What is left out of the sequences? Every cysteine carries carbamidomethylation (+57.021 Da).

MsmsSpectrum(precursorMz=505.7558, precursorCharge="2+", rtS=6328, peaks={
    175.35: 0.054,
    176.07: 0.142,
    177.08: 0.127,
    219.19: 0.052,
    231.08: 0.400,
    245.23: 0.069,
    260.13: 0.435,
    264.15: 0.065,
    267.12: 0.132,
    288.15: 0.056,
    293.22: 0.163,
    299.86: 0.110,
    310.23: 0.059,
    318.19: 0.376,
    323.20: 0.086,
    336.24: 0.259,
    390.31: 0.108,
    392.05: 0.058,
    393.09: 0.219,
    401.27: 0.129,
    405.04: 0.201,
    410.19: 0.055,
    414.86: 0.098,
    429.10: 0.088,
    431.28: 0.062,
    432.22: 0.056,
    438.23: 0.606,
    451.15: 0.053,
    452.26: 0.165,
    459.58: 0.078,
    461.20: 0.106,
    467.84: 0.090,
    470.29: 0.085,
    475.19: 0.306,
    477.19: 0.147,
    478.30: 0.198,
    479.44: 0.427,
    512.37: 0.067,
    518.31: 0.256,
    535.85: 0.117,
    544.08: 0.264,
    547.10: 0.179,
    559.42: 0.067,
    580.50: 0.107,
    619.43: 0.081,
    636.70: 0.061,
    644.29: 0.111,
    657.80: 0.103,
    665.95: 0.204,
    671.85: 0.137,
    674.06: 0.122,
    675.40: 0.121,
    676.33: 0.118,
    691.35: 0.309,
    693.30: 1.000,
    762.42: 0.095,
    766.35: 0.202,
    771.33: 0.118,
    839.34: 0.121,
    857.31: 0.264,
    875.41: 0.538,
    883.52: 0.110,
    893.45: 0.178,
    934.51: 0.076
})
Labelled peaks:
- y2, 231.08
- y3, 318.19
- y4, 431.28
- y5, 518.31
- y6, 619.43
- y7, 766.35
- b2, 245.23
- b3, 392.05
- b6, 693.30
- b8, 893.45
- b4-H2O, 475.19
- b8-H2O, 875.41
Sequence: EDFTSLSLV
Chance of being right: 0.99
Modified residues: none
Theoretical neutral mass: 1009.4968 Da
Precursor error: +0.3 ppm
Bonds covered: 7 of 8
Protein match: Vitamin D-binding protein (GC, P02774)
Species: Homo sapiens
Peptide ends: one end was not made by the enzyme
Order not fixed by the main ion series: E1-D2

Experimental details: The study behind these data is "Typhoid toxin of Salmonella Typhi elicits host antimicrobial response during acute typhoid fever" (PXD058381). Organism: Homo sapiens. Recorded for this sample: material: blood plasma, immunodepleted of 14 abundant proteins. Proteins were cut into peptides with trypsin. Tandem mass spectra were obtained on LTQ Orbitrap Elite by means of CID fragmentation. The fragment scans are low resolution (about ±0.5 m/z).